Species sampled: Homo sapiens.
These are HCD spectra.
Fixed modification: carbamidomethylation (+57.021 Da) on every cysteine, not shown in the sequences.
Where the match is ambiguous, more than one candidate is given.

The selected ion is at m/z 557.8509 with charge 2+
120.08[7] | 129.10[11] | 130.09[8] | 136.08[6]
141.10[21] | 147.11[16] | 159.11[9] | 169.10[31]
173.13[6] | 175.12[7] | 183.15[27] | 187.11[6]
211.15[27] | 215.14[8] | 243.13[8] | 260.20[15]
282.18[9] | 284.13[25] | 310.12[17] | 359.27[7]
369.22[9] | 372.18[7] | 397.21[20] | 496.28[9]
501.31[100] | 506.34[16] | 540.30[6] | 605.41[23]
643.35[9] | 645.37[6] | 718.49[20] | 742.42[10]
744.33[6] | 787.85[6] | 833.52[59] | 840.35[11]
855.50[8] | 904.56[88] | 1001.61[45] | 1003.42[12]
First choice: IPADIVFVLK - very strong, 99%
Theoretical neutral mass: 1113.6798 Da
Matched intensity: 82%
Measured neutral mass: 1113.687 Da
Order not shown by the fragments: none
Peak labels:
  501.31 y9^2
  904.56 y8
  833.52 y7
  1001.61 y9
  169.10 int. PA
  183.15 a2
  211.15 b2
  284.13 int. PAD
  605.41 y5
  141.10 int. PA-28
  397.21 b4
  718.49 y6
  506.34 y4
  147.11 y1
  260.20 y2
  129.10 y1-18
  282.18 b3
  643.35 int. PADIVF
  369.22 a4
  496.28 int. PADIV
  855.50 b8
  130.09 y1-17
  359.27 y3
  120.08 imm F